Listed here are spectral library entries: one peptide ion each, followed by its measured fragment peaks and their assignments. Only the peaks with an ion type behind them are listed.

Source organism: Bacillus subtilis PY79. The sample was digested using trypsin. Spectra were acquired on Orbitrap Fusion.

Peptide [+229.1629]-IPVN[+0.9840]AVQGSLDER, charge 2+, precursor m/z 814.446
101.071 ... 1 = Q immonium
158.093 ... 3 = y1-NH3
169.134 ... 7 = int PV-CO
175.119 ... 16 = y1
197.129 ... 3 = int PV
228.135 ... 2 = int VQ
230.171 ... 100 = intact tag
245.077 ... 2 = int DE
304.162 ... 49 = y2
312.156 ... 3 = int PVN[+0.9840]
315.260 ... 42 = a1
343.255 ... 33 = b1
383.194 ... 5 = int PVN[+0.9840]A
402.163 ... 2 = y3-NH3
419.190 ... 2 = y3
440.308 ... 2 = b2
482.263 ... 2 = int PVN[+0.9840]AV
511.383 ... 2 = a3
539.377 ... 3 = b3
654.405 ... 12 = b4
676.329 ... 5 = y6
725.442 ... 6 = b5
787.361 ... 3 = y7-NH3
804.389 ... 3 = y7
824.510 ... 2 = b6
903.455 ... 4 = y8
956.483 ... 3 = y9-H2O
957.469 ... 2 = y9-NH3
974.493 ... 62 = y9
1071.510 ... 3 = y10-H2O
1072.494 ... 5 = y10-NH3
1089.519 ... 30 = y10
1188.588 ... 4 = y11
1267.620 ... 3 = y12-H2O
1285.641 ... 24 = y12
ID confidence: 0.99